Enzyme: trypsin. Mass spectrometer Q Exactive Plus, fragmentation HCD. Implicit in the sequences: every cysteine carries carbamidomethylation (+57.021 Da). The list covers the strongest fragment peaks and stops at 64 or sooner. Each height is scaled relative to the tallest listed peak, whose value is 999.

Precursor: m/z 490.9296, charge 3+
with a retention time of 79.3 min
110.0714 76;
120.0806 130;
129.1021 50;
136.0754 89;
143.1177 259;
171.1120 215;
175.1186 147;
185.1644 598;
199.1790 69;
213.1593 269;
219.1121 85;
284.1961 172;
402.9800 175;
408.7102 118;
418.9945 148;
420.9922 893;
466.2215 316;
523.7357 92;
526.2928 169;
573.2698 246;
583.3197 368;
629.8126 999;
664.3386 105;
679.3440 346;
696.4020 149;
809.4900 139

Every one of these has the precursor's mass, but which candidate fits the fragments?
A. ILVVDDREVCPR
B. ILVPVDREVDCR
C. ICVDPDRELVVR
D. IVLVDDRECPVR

Option D.

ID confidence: very strong
Peaks accounted for: y1 175.1186 | a2 185.1644 | b2 213.1593 | y6²⁺ 408.7102 | y7²⁺ 466.2215 | y8²⁺ 523.7357 | y9²⁺ 573.2698 | y10²⁺ 629.8126 | y11²⁺ 679.3440
Likely also present: AVLLGPPGAGK (2+), giving b2 171.1120 | b3 284.1961 | y6 526.2928 | y7 583.3197 | y8 696.4020 | y9 809.4900